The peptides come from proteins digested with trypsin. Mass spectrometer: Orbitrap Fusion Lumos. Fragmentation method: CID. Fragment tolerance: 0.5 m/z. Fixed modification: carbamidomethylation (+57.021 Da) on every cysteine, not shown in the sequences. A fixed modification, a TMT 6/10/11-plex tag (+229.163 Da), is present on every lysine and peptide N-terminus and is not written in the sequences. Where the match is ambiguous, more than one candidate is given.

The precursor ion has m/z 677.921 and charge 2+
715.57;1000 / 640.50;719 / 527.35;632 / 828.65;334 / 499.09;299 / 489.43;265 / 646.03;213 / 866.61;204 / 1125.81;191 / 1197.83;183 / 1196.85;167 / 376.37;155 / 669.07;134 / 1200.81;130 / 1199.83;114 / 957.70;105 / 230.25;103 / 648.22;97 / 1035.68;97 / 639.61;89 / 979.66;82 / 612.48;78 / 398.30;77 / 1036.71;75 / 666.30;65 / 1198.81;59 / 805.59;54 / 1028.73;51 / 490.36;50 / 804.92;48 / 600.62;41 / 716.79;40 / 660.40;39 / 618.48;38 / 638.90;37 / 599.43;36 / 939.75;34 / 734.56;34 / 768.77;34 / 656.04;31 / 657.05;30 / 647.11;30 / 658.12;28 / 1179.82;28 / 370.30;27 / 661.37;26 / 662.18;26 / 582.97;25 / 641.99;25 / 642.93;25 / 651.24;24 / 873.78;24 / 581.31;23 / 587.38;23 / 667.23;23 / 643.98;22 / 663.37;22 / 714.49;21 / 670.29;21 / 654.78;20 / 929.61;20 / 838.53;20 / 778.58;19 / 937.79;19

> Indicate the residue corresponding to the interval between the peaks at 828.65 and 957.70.
A difference of 129.05 is observed; it matches glutamate (E), residue mass 129.04.

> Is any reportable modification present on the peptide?
The answer is no.

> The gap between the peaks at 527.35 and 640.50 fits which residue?
The match is leucine or isoleucine (L/I): gap 113.15, residue mass 113.08.

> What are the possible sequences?
PAEIPELK
Confidence: confident

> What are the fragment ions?
715.57 → y4
640.50 → b4
527.35 → b3
828.65 → y5
489.43 → y2
866.61 → b6
376.37 → y1
669.07 → p-H2O++
957.70 → y6
979.66 → b7
612.48 → a4
398.30 → b2
1028.73 → y7
490.36 → y2 isotope
618.48 → y3
939.75 → y6-H2O
370.30 → a2
838.53 → a6

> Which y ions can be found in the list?
y1, y2, y3, y4, y5, y6 and y7.

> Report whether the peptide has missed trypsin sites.
None were missed.

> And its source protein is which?
Kanadaptin (SLC4A1AP, Q9BWU0), residues 526 to 533.